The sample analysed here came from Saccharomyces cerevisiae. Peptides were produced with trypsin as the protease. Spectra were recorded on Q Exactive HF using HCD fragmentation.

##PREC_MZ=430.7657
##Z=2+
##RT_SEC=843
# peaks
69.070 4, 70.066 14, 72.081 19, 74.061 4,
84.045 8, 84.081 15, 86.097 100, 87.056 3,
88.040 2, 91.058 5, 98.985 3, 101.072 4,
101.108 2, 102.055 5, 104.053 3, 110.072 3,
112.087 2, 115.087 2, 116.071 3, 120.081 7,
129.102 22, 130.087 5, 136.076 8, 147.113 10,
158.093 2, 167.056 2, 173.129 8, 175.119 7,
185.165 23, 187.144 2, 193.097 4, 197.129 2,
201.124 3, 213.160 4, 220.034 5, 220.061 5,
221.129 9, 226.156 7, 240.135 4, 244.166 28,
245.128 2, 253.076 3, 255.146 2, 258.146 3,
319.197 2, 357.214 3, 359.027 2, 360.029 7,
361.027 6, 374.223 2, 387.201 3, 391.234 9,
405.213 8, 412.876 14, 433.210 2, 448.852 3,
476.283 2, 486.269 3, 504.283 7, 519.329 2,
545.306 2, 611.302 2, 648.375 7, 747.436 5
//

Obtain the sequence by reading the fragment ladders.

The precursor sits at m/z 430.7657 with charge 2+, so the neutral mass is 859.517 Da.

In the y series, reading runs from the C-terminus and begins at water plus a proton (19.018):
y1 147.113: +128.095 = K
y2 244.166: +97.053 = P
y3 391.234: +147.068 = F
y4 519.329: +128.095 = K
y5 648.375: +129.046 = E
y6 747.436: +99.061 = V
Subtract the last y ion from the whole peptide (MH+): 113.09 = L/I

Matched to IVEKFPK, 859.517 Da calc. The masses do not tell L from I, so that choice is not read from the ladders.

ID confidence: secure, 99%
What each peak is: 70.066 = imm(P), 72.081 = imm(V), 84.045 = imm(E-H2O), 84.081 = imm(K-NH3), 86.097 = imm(L/I), 101.108 = imm(K), 102.055 = imm(E), 120.081 = imm(F), 129.102 = y1-H2O, 130.087 = y1-NH3, 147.113 = y1, 185.165 = a2, 213.160 = b2, 226.156 = y2-H2O, 240.135 = EK-H2O internal, 244.166 = y2, 245.128 = FP internal, 258.146 = EK internal, 357.214 = VEK internal, 374.223 = y6^2+, 387.201 = EKF-H2O internal, 391.234 = y3, 405.213 = EKF internal, 504.283 = VEKF internal, 519.329 = y4, 648.375 = y5, 747.436 = y6